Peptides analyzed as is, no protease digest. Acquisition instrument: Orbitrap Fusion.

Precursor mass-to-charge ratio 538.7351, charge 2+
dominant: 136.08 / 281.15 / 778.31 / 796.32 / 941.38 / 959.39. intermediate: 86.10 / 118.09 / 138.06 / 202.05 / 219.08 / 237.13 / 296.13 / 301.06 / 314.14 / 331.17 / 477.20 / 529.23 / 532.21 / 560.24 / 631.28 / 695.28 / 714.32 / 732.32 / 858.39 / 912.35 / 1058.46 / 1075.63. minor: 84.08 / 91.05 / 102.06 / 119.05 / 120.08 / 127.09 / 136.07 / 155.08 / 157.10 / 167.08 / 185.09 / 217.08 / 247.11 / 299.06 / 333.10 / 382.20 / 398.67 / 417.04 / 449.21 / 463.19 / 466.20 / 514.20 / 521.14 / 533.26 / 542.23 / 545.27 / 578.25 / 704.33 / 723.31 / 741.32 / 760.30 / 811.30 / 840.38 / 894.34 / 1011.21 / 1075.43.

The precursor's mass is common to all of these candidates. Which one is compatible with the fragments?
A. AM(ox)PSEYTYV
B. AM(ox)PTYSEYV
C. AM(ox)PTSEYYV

Selected: A, AM(ox)PSEYTYV.

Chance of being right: 99%
Marked peaks: [(102.06, "Imm-E"), (118.09, "y1"), (136.08, "Imm-Y"), (155.08, "b2-CH4SO"), (157.10, "int(PS-CO)"), (167.08, "int(PS-H2O)"), (185.09, "int(PS)"), (217.08, "int(SE)"), (219.08, "b2"), (281.15, "y2"), (296.13, "int(PSE-H2O)"), (314.14, "int(PSE)"), (382.20, "y3"), (477.20, "int(PSEY)"), (514.20, "b5-H2O"), (532.21, "b5"), (545.27, "y4"), (578.25, "int(PSEYT)"), (631.28, "b6-CH4SO"), (695.28, "b6"), (732.32, "b7-CH4SO"), (741.32, "int(PSEYTY)"), (778.31, "b7-H2O"), (796.32, "b7"), (840.38, "y7-H2O"), (858.39, "y7"), (941.38, "b8-H2O"), (959.39, "b8")]